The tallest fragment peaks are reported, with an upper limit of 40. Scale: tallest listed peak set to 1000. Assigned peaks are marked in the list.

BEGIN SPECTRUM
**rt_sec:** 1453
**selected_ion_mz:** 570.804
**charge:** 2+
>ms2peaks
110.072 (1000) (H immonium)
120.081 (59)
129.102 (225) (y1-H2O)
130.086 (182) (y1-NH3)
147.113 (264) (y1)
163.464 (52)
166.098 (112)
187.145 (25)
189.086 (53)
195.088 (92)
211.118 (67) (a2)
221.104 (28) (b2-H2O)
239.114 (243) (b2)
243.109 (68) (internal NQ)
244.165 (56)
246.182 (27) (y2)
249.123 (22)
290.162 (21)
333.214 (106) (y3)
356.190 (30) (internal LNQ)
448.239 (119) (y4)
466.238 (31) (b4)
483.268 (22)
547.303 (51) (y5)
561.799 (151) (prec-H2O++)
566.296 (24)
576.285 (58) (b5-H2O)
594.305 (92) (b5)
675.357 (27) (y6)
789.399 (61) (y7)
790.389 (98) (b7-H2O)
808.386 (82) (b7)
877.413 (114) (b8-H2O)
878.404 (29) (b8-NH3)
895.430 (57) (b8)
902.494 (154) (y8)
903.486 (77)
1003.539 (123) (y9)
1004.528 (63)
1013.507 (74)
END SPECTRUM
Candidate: HTLNQVDSVK (secure)
Mods: none | Backbone bonds with an ion: 9 of 9 | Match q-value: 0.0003 | Order taken from the database: none

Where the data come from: Origin (species): Sus scrofa domesticus. The sample was digested using trypsin. The instrument used was Q Exactive.